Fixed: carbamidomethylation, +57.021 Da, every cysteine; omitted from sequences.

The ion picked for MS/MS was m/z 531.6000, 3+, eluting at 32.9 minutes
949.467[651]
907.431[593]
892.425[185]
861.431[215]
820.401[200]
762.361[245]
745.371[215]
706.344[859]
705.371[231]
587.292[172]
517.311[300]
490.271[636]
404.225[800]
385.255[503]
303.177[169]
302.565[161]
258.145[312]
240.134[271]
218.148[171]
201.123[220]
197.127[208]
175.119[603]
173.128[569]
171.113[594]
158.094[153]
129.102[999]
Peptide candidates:
1) KTYGHVSDGMIASAR [0.99]
PTMs: none | Formula: C67H109N21O22S | Precursor error: +0.3 ppm | Bonds covered: 7 of 14 | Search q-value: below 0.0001 | Protein match: Phenylalanine--tRNA ligase beta subunit (pheT, A0AAJ5VDG8) | Observed mass: 1591.778 Da
Assignments: 404.225 y4; 175.119 y1; 907.431 y9; 517.311 y5; 705.371 y7; 820.401 y8; 587.292 b5; 158.094 y1-NH3

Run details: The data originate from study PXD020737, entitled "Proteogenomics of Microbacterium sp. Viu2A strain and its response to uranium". Derived from Microbacterium sp. Conditions of this sample: strain: Viu2A. The digesting enzyme was trypsin. Which instrument? Q Exactive HF.